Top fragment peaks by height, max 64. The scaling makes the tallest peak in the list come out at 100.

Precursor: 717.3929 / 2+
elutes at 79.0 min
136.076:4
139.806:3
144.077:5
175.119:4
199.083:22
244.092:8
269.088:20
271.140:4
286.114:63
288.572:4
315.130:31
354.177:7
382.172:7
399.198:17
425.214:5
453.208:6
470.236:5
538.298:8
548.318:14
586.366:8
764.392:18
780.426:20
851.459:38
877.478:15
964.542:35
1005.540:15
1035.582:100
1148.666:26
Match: (+57.02)-NNIALALEVTYR
Confidence in the match: 0.40
Lower-ranked matches: other (0.60)
Neutral mass: 1432.771 Da
Marked peaks: {"136.076": "imm Y", "144.077": "a1", "175.119": "y1", "269.088": "b2-NH3", "286.114": "b2", "382.172": "b3-NH3", "399.198": "b3", "453.208": "b4-NH3", "470.236": "b4", "538.298": "y4", "780.426": "y6", "851.459": "y7", "964.542": "y8", "1035.582": "y9", "1148.666": "y10"}

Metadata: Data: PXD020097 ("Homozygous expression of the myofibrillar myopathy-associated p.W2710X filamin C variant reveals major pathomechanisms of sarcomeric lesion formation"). The analysed material came from Mus musculus. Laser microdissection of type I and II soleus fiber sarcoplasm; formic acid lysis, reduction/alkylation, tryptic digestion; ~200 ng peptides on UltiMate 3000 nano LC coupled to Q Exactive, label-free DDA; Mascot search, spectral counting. Recorded for this sample: material: soleus muscle fiber sarcoplasm, laser-microdissected; extract: tryptic digest. The proteins were cleaved with trypsin. Acquisition instrument: Q Exactive.